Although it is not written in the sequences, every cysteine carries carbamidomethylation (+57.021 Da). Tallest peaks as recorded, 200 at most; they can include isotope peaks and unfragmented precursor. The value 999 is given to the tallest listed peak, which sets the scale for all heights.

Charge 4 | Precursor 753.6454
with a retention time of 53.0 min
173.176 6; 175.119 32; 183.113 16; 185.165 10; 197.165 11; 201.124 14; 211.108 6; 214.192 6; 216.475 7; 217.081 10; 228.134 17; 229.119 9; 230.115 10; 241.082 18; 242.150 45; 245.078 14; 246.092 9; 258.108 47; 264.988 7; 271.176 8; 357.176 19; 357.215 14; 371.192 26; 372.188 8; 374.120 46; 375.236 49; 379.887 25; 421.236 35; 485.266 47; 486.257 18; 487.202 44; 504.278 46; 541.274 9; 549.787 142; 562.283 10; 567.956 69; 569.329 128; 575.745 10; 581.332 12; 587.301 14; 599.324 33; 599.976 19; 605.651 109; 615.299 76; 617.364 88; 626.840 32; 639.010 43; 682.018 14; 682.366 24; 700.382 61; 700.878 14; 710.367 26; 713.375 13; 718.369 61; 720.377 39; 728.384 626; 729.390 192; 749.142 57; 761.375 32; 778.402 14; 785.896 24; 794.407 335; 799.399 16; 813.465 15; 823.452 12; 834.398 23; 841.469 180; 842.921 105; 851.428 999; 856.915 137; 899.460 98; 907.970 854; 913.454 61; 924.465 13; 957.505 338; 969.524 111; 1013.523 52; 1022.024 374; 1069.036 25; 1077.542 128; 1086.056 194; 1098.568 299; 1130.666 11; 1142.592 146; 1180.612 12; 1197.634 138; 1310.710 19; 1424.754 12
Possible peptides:
1. KIDEEILQEVINMGFDRNHLIESLR (99%)
Molecular formula: C131H215N37O42S
Mass error: -0.7 ppm
Backbone bonds with an ion: 19 of 24
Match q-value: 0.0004
Fragment assignments: 175.12: y1, 183.11: int(SL-H2O), 201.12: int(SL), 214.19: a2, 217.08: int(ES), 228.13: int(IN), 229.12: int(ID), 230.12: int(QE-CO), 242.15: int(LQ), 245.08: int(DE), 246.09: int(NM), 258.11: int(QE), 271.18: y2-NH3, 357.18: int(QEV), 357.22: b3, 371.19: int(LQE), 374.12: int(DEE), 375.24: y3, 379.89: y9+++, 421.24: b7++, 485.27: b8++, 486.26: b4, 487.20: int(IDEE), 504.28: y4, 541.27: b9-NH3++, 549.79: b9++, 567.96: y14+++, 569.33: y9++, 587.30: a5, 599.32: b10++, 605.65: y15+++, 615.30: b5, 617.36: y5, 626.84: y10++, 700.38: y11++, 700.88: y11++ iso1, 710.37: b6-H2O, 720.38: y12-NH3++, 728.38: b6, 729.39: b6 iso1, 749.14: prec-H2O++++, 761.38: b19+++, 778.40: b13++, 785.90: y13-NH3++, 794.41: y13++, 823.45: b7-H2O, 841.47: b7, 842.92: y14-NH3++, 851.43: y14++, 899.46: y15-NH3++, 907.97: y15++, 957.51: y16++, 969.52: b8, 1013.52: y17-NH3++, 1022.02: y17++, 1077.54: y18-NH3++, 1086.06: y18++, 1098.57: b9, 1142.59: y19++, 1180.61: b10-NH3, 1197.63: b10, 1310.71: b11, 1424.75: b12

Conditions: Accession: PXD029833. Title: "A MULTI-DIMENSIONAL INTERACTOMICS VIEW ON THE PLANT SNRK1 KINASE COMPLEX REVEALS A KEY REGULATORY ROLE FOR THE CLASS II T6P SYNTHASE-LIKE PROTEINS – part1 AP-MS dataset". Sample organism: Arabidopsis thaliana. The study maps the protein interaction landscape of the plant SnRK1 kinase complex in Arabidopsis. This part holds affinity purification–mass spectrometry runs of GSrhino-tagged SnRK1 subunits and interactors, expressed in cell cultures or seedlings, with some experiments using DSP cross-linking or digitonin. enzyme=trypsin.